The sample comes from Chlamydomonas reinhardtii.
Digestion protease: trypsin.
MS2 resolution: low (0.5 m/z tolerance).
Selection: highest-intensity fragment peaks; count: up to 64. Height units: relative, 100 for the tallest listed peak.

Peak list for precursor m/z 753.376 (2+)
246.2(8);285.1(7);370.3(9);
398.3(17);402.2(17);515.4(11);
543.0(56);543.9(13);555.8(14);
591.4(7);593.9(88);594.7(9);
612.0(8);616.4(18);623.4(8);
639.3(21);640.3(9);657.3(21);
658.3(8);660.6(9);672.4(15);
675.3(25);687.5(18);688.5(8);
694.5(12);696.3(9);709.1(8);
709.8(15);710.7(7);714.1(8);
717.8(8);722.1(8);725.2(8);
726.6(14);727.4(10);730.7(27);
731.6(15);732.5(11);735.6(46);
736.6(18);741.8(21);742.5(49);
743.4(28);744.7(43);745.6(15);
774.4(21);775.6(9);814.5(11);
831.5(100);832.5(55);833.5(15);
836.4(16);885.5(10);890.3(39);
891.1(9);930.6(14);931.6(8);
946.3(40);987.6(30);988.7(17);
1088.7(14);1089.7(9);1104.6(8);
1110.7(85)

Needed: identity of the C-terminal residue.
It is arginine (R).

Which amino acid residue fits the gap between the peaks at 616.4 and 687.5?
The match is alanine (A): gap 71.1, residue mass 71.0.

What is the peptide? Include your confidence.
ADGSSTGVGSATLGVAR (near certain)

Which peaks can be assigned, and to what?
y2 = 246.2 | y4 = 402.2 | y5 = 515.4 | y6 = 616.4 | b8-H2O = 657.3 | b8-H2O isotope = 658.3 | y15++ = 660.6 | b8 = 675.3 | y7 = 687.5 | y7 isotope = 688.5 | y16-H2O++ = 709.1 | y16++ = 717.8 | precursor-H2O++ = 744.7 | y8 = 774.4 | y8 isotope = 775.6 | y9-NH3 = 814.5 | y9 = 831.5 | y9 isotope = 832.5 | b11 = 890.3 | y10 = 930.6 | y10 isotope = 931.6 | y11 = 987.6 | y11 isotope = 988.7 | y12 = 1088.7 | y12 isotope = 1089.7 | b13 = 1104.6

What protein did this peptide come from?
Uncharacterized protein (CHLRE_05g244350v5, A0A2K3DS89), residues 206 to 222.

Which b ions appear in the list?
b8, b11 and b13.

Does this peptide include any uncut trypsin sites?
No missed sites.